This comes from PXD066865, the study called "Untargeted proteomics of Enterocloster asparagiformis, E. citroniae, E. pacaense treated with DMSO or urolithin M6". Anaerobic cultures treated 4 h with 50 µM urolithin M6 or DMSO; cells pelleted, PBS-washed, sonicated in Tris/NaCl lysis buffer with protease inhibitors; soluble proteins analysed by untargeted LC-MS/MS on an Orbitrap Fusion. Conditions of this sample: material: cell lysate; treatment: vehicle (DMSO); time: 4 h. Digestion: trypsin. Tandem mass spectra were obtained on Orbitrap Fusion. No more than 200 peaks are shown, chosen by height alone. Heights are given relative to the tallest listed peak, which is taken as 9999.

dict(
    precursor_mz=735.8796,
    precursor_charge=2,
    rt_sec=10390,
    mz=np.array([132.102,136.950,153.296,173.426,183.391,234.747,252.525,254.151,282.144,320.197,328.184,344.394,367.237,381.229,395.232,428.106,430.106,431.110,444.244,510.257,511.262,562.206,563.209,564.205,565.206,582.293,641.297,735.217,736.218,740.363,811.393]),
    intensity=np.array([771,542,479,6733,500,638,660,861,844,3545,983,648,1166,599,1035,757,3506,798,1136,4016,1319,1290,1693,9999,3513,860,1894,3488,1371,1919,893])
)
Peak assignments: [(132.102, "y1"), (254.151, "a3"), (282.144, "b3"), (328.184, "VLD internal"), (395.232, "b4"), (510.257, "b5"), (511.262, "b5 isotope"), (641.297, "b6"), (740.363, "b7"), (811.393, "b8")]
Best candidate: (-17.03)-QAVLDMVADINSVL [0.50]; (-17.03)-QAVIDMVADINSVL [0.50]
These differ only by I and L, which have the same mass.
Precursor neutral mass: 1469.745 Da